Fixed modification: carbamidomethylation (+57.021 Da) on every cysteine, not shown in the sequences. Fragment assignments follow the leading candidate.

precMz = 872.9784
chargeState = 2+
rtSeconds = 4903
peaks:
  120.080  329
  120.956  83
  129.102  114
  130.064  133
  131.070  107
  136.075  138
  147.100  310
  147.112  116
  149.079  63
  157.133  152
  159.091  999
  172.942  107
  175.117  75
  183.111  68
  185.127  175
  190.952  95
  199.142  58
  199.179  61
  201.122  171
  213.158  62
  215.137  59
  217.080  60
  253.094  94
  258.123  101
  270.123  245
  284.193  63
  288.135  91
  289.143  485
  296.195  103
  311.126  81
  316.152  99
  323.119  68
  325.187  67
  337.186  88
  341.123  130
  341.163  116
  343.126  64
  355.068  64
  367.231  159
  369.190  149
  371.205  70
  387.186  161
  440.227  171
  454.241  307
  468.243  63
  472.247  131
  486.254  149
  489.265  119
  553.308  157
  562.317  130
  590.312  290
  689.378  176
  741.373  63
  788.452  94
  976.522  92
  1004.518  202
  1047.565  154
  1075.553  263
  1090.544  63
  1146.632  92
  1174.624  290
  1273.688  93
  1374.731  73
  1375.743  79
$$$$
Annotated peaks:
y1 +K: 147.112
y4 +NS(+27.99)L: 489.265
y5 +T: 590.312
y6 +V: 689.378
y7 +V: 788.452
y9 +SE: 1004.518
y10 +A: 1075.553
y11 +V: 1174.624
y12 +V: 1273.688
y13 +T: 1374.731
b2 +LA: 185.127
b3 +W: 371.205
b4 +T: 472.247
y1-H2O: 129.102
b4-H2O: 454.241
b5-H2O: 553.308
a2: 157.133
int(VASE): 387.186
W immonium: 159.091
y13+i: 1375.743
Best candidate: LAWTVVASEVVTNS(+27.99)LK, 85%; or another sequence or form, 15%
Elemental formula: C79H129N19O25
Cleavages seen: 11 of 15
Measured neutral mass: 1743.942 Da
Order taken from the database: L1-A2, S8-E9, N13-L15

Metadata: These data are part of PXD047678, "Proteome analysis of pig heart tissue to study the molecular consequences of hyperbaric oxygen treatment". The sample was taken from Sus scrofa domesticus. Experimental condition: material: heart tissue (left ventricle); treatment: control (normobaric ventilation); extract: Triton X-100 soluble supernatant. Cleavage enzyme: trypsin. Which instrument and fragmentation? Q Exactive and HCD.